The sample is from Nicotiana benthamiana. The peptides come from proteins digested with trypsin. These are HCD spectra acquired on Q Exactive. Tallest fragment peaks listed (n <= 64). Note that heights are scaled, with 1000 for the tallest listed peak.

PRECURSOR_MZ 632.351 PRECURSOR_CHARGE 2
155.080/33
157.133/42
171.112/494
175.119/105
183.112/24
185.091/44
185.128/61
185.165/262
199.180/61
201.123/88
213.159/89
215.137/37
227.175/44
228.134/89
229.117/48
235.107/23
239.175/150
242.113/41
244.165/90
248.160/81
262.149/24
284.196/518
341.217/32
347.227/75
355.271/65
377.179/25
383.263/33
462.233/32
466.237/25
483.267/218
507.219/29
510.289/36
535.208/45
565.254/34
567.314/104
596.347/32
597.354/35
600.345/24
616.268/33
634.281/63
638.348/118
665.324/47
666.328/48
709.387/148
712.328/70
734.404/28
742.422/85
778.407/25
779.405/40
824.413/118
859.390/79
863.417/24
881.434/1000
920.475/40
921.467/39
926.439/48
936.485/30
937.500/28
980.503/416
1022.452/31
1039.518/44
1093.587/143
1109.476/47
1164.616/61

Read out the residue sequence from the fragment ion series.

A precursor at m/z 632.351 with charge 2+ means a neutral mass of 1262.687 Da.

With water plus a proton (19.018) as the starting point, the y ladder from the C-terminus reads:
y2 248.160: +229.142 = a gap (could be K + T, in either order)
y3 347.227: +99.067 = V
y4 510.289: +163.062 = Y
y5 567.314: +57.025 = G
y6 638.348: +71.034 = A
y7 709.387: +71.039 = A
y8 824.413: +115.026 = D
y9 881.434: +57.021 = G
y10 980.503: +99.069 = V
y11 1093.587: +113.084 = L/I
y12 1164.616: +71.029 = A
Remainder from the last y ion to MH+: 99.08 = V

The b series goes from the N-terminus, and its starting value is a proton (1.007):
b2 171.112: +170.105 = a gap (could be A + V, or G + L/I, in either order)
b3 284.196: +113.084 = L/I
b4 383.263: +99.067 = V

Putting the steps together: VALVGDAAGYV[gap 229.142]. This is not a full sequence. I and L are not distinguished.

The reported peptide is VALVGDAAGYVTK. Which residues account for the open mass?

TK weighs 229.143, for the gap of 229.142.
The peptide's calculated mass is 1262.687 Da.

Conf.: 99%
Labelled peaks: [(157.133, "int(AL-CO)"), (171.112, "b2"), (183.112, "int(VT-H2O)"), (185.128, "int(AL)"), (185.165, "int(LV-CO)"), (201.123, "int(VT)"), (213.159, "int(LV)"), (248.160, "y2"), (284.196, "b3"), (341.217, "int(ALVG)"), (347.227, "y3"), (355.271, "a4"), (383.263, "b4"), (510.289, "y4"), (567.314, "y5"), (638.348, "y6"), (709.387, "y7"), (824.413, "y8"), (863.417, "y9-H2O"), (881.434, "y9"), (980.503, "y10"), (1093.587, "y11"), (1164.616, "y12")]
Further peaks fit a co-eluting peptide: DLLDAHIPPGGR, 2+, precursor 630.84. Ions: y1 175.119, b2 229.117, y5 483.267, y6 596.347, b6 665.324, b7 778.407